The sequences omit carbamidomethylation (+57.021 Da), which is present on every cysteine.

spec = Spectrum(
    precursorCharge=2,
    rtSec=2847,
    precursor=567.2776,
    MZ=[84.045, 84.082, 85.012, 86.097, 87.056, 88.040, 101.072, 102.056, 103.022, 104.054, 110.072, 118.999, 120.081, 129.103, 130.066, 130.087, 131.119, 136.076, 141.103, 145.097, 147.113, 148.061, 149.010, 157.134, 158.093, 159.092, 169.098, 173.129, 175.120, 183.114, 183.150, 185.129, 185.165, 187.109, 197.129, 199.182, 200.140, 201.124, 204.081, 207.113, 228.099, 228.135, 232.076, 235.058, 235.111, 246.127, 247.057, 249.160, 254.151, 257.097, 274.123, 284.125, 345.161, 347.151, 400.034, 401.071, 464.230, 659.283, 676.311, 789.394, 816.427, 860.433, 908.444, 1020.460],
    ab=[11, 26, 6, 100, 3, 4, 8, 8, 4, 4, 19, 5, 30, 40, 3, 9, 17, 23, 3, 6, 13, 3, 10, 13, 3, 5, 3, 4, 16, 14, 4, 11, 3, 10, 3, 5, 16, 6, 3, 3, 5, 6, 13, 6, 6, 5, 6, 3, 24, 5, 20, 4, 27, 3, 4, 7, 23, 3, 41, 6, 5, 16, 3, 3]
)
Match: ICAIPDAMSR [99%]
Modified residues: only the fixed ones | Precursor error: +3.3 ppm | Matched intensity: 38% | Cleavages seen: 6 of 9 | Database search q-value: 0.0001 | Protein match: Glutamate synthase (NADPH) large chain (KsCSTR_11170, Q1PYI0) | Residues: 274-283 | Organism: Kuenenia stuttgartiensis | Order taken from the database: P5-D6, A7-S9
Assigned peaks: 86.097: imm L/I, 676.311: y6, 345.161: b3, 464.230: y4, 274.123: b2, 860.433: y8, 175.120: y1, 789.394: y7, 246.127: a2, 88.040: imm D, 104.054: imm M, 284.125: internal PDA, 1020.460: y9, 659.283: y6-NH3, 158.093: y1-NH3

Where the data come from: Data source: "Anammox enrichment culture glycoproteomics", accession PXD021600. Organisms in this study: Candidatus Kuenenia stuttgartensis and Candidatus Brocadia sapporoensis. Recorded for this sample: material: enrichment culture biomass. Proteins were subjected to digestion with trypsin. The measurements used Q Exactive as the mass spectrometer and HCD for fragmentation.